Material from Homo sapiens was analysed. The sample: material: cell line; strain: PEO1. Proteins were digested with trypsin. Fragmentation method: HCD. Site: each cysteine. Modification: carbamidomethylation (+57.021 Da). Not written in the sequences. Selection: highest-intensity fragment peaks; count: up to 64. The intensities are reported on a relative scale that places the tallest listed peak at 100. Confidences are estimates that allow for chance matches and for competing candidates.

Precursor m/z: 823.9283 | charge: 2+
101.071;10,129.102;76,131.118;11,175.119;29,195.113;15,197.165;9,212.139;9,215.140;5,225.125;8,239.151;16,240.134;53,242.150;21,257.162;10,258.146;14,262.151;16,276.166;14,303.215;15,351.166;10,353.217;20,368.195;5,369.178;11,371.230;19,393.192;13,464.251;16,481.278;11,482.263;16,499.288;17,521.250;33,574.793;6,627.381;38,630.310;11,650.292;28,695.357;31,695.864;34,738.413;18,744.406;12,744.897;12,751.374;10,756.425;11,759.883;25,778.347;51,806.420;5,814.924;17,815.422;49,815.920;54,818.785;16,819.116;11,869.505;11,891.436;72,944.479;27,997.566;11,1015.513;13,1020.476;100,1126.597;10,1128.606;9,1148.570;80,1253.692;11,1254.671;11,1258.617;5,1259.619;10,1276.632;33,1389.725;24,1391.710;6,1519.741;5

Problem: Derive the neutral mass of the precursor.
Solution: 1645.842 Da. Working: subtract the proton mass 1.00728 from the m/z, then multiply by 2.

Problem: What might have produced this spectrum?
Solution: KELQKELQEQMSR
Est. probability: 99%
Lower-ranked matches: none

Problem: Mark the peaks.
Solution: 1020.476 y8, 1148.570 y9, 891.436 y7, 815.920 precursor-NH3^2+ isotope, 240.134 b2-H2O, 778.347 y6, 815.422 precursor-NH3^2+, 627.381 b5, 695.864 y11^2+ isotope, 521.250 y4, 1276.632 y10, 695.357 y11^2+, 175.119 y1, 650.292 y5, 759.883 y12^2+, 1389.725 y11, 242.150 internal LQ, 353.217 b3-H2O, 371.230 b3, 738.413 b6-H2O, 499.288 b4, 814.924 precursor-H2O^2+, 482.263 b4-NH3, 262.151 y2, 258.146 b2, 393.192 y3, 1254.671 b10, 869.505 b7, 756.425 b6, 481.278 b4-H2O, 997.566 b8, 630.310 y10-NH3^2+, 101.071 imm. Q, 751.374 y12-NH3^2+, 257.162 internal QK, 574.793 y9^2+, 1258.617 y10-H2O